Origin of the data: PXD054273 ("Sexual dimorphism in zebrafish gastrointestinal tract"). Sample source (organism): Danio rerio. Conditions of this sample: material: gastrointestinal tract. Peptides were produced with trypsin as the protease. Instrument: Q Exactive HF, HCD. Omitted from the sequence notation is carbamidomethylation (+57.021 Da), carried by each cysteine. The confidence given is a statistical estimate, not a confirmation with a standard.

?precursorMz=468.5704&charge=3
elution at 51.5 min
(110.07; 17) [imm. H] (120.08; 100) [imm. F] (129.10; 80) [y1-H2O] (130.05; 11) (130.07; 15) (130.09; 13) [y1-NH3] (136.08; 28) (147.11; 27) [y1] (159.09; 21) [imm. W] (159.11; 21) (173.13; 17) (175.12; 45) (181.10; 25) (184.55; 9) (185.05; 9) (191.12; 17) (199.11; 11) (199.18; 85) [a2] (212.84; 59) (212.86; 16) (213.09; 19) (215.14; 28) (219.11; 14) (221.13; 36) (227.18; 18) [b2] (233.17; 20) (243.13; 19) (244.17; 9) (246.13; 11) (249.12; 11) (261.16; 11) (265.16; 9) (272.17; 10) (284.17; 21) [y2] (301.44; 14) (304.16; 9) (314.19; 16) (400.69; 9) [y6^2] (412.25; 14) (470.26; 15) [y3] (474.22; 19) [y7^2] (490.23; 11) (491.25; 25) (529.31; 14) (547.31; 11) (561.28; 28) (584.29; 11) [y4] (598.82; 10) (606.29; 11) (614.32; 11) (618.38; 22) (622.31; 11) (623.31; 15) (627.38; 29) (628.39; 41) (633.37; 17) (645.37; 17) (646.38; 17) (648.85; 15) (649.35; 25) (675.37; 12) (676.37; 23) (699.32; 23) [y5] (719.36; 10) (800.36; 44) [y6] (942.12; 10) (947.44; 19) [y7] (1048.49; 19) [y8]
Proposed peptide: LLETFTDNWHK
Match confidence: confident, 99%
PTMs: none
Elemental formula: C65H94N16O19
Theoretical neutral mass: 1402.6881 Da
Precursor mass error: +0.9 ppm
Bonds covered: 9 of 10
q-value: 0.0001
Species: Danio rerio
Stretches of unproven order: none